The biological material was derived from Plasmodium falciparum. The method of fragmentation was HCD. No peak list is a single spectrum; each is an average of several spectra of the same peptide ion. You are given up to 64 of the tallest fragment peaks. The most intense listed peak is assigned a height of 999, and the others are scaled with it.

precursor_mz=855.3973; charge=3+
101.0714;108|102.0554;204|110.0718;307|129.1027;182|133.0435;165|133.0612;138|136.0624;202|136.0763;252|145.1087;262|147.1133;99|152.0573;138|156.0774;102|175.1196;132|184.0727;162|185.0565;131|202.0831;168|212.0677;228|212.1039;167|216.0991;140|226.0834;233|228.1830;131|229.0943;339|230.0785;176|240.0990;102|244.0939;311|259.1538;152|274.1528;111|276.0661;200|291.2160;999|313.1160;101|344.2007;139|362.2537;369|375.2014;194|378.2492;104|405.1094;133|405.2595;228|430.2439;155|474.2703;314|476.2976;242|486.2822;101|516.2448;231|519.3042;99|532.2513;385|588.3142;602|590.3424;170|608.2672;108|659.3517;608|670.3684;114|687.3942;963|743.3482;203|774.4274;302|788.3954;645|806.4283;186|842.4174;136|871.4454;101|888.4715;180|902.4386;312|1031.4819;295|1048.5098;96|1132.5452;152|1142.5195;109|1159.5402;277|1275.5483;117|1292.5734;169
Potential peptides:
  [iTRAQ4plex]-ETVNAENEQIC[Carbamidomethyl]DENSPNNAK[iTRAQ4plex] (prob. 0.99)
Modified residues: an iTRAQ 4-plex tag on the N-terminus, carbamidomethylation on C11 and an iTRAQ 4-plex tag on K20 | Chemical formula: C97[13C]6H166N30[15N]2O42S | Theoretical neutral mass: 2563.1700 Da | Intensity explained: 69% | Backbone bonds with an ion: 18 of 19 | Order taken from the database: D12-E13
Explained peaks:
291.2160 → y1
362.2537 → y2
476.2976 → y3
590.3424 → y4
687.3942 → y5
344.2007 → y5 2+
774.4274 → y6
888.4715 → y7
1132.5452 → y9
1292.5734 → y10
274.1528 → b1
375.2014 → b2
474.2703 → b3
588.3142 → b4
659.3517 → b5
788.3954 → b6
902.4386 → b7
1031.4819 → b8
1159.5402 → b9
670.3684 → y5-NH3
871.4454 → y7-NH3
1275.5483 → y10-NH3
1142.5195 → b9-NH3
184.0727 → NS-H2O internal
202.0831 → NS internal
212.1039 → PN internal
216.0991 → EN-CO internal
226.0834 → EN-H2O internal
229.0943 → NN internal
244.0939 → EN internal
276.0661 → C[Carbamidomethyl]D internal
405.1094 → C[Carbamidomethyl]DE internal
101.0714 → immonium Q
102.0554 → immonium E
133.0435 → immonium C(cam)
145.1087 → intact tag